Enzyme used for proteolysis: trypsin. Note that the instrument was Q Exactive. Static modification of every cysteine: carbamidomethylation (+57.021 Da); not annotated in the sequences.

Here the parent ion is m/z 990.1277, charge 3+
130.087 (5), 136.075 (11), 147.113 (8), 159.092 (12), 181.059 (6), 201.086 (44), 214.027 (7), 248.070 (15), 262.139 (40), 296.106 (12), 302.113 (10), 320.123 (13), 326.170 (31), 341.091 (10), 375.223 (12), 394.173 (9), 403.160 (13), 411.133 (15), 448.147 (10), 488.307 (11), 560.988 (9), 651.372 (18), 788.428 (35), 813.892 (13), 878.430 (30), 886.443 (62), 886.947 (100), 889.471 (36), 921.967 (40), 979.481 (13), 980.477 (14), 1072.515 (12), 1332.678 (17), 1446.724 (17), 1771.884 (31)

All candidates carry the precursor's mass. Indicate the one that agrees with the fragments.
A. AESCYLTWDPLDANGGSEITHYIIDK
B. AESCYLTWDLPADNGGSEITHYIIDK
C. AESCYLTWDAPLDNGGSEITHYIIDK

C, sequence AESCYLTWDAPLDNGGSEITHYIIDK. Match counts for b and y ions: 14 for A, 14 for B and 16 for C.

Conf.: 0.99
Fragment ions: 130.087 = y1-NH3, 136.075 = imm(Y), 147.113 = y1, 159.092 = imm(W), 201.086 = b2, 248.070 = int. SC, 262.139 = y2, 302.113 = int. WD, 326.170 = int. PLD, 375.223 = y3, 403.160 = int. TWD, 411.133 = int. SCY, 448.147 = b4, 488.307 = y4, 651.372 = y5, 788.428 = y6, 886.443 = y16^2+, 886.947 = y16^2+ M+1, 889.471 = y7, 921.967 = y17^2+, 979.481 = y18^2+, 1072.515 = y19^2+, 1332.678 = y12, 1446.724 = y13, 1771.884 = y16